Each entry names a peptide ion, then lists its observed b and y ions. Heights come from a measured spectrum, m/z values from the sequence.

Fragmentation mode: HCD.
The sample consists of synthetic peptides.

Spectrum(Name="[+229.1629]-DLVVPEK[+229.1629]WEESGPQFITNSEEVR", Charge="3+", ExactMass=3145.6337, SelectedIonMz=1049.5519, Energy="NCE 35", ions={175.119: (30.0, "y1"), 274.187: (34.0, "y2"), 345.197: (60.0, "b1"), 403.230: (13.0, "y3"), 458.281: (62.0, "b2"), 532.273: (3.0, "y4"), 557.350: (100.0, "b3"), 619.305: (8.0, "y5"), 620.389: (15.0, "b7^2"), 656.418: (73.0, "b4"), 713.429: (6.0, "b8^2"), 733.348: (10.0, "y6"), 777.950: (13.0, "b9^2"), 834.395: (23.0, "y7"), 842.472: (19.0, "b10^2"), 882.513: (10.0, "b6"), 885.988: (7.0, "b11^2"), 914.498: (14.0, "b12^2"), 947.479: (14.0, "y8"), 1027.054: (9.0, "b14^2"), 1094.548: (14.0, "y9"), 1100.588: (6.0, "b15^2"), 1133.071: (7.0, "y17^2"), 1157.130: (4.0, "b16^2"), 1207.654: (3.0, "b17^2"), 1246.119: (20.0, "y19^2"), 1295.653: (6.0, "y20^2"), 1319.659: (13.0, "y11"), 1376.680: (16.0, "y12"), 1463.713: (20.0, "y13"), 1592.755: (11.0, "y14"), 1721.798: (6.0, "y15"), 1907.877: (7.0, "y16")})

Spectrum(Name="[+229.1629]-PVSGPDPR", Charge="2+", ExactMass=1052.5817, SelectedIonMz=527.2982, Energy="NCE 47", ions={175.119: (45.0, "y1"), 272.172: (100.0, "y2"), 327.223: (1.0, "b1"), 426.291: (10.0, "b2"), 513.323: (6.0, "b3"), 570.345: (6.0, "b4"), 782.425: (9.0, "b6")})

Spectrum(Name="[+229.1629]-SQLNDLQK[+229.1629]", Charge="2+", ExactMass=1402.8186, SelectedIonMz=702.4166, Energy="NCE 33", ions={317.202: (35.0, "b1"), 376.276: (66.0, "y1"), 445.261: (46.0, "b2"), 504.334: (27.0, "y2"), 558.345: (23.0, "b3"), 617.418: (77.0, "y3"), 672.388: (21.0, "b4"), 732.445: (14.0, "y4"), 787.415: (100.0, "b5"), 846.488: (27.0, "y5"), 900.499: (19.0, "b6"), 959.572: (19.0, "y6"), 1028.557: (14.0, "b7"), 1087.631: (8.0, "y7")})

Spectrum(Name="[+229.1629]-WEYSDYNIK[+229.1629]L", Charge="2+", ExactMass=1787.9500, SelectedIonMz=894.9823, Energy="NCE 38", ions={416.250: (60.6, "b1"), 489.360: (83.0, "y2"), 545.292: (94.7, "b2"), 602.444: (28.7, "y3"), 708.355: (28.7, "b3"), 716.487: (26.6, "y4"), 795.387: (17.0, "b4"), 829.435: (35.1, "b9^2"), 879.550: (55.3, "y5"), 910.414: (100.0, "b5"), 994.577: (12.8, "y6"), 1073.478: (23.4, "b6"), 1081.609: (22.3, "y7"), 1187.521: (61.7, "b7"), 1244.672: (20.2, "y8"), 1300.605: (23.4, "b8"), 1373.715: (18.1, "y9")})

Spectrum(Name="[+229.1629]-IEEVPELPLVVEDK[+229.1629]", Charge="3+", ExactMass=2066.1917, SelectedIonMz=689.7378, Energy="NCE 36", ions={343.254: (8.0, "b1"), 376.276: (55.0, "y1"), 491.303: (37.0, "y2"), 514.813: (8.0, "y7^2"), 601.339: (41.0, "b3"), 620.345: (71.0, "y3"), 700.408: (100.0, "b4"), 719.414: (88.0, "y4"), 797.461: (3.0, "b5"), 818.482: (34.0, "y5"), 926.503: (98.0, "b6"), 931.566: (9.0, "y6"), 1028.619: (24.0, "y7"), 1039.587: (85.0, "b7"), 1249.724: (4.0, "b9")})